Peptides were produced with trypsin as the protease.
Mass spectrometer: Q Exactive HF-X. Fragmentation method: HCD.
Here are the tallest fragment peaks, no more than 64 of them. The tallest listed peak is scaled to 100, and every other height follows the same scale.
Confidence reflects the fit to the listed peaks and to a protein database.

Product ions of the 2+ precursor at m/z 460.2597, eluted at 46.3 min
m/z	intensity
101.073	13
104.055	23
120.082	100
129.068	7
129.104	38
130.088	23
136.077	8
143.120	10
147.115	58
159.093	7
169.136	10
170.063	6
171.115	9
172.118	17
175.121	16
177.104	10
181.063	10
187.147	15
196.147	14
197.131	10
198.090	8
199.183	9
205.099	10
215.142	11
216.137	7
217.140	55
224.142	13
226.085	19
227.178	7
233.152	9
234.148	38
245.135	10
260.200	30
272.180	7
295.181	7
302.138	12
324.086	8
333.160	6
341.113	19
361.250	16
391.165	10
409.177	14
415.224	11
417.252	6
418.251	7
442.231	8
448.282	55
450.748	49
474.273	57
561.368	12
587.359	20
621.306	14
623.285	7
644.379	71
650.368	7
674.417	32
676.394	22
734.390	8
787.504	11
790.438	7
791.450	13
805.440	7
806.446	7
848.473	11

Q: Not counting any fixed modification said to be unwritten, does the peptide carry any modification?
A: None.

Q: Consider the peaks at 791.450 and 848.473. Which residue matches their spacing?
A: The spacing comes out at 57.023. That corresponds to glycine (G), residue mass 57.021.

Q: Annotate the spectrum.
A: 120.082: imm. F, 644.379: y6, 474.273: y4, 587.359: y5, 175.121: y1, 791.450: y7, 101.073: a2, 848.473: y8, 129.068: b2, 333.160: b4, 417.252: y3

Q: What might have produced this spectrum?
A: AGFGLGLER
Est. probability: 0.99
Other possibilities: none found

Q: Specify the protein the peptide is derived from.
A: Asparagine--tRNA ligase (asnS, A0AB35G0Q0, Leuconostoc gelidum), residues 401 to 409; it is shared, with other genes numbering 3.

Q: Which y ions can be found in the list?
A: y1, y3, y4, y5, y6, y7 and y8.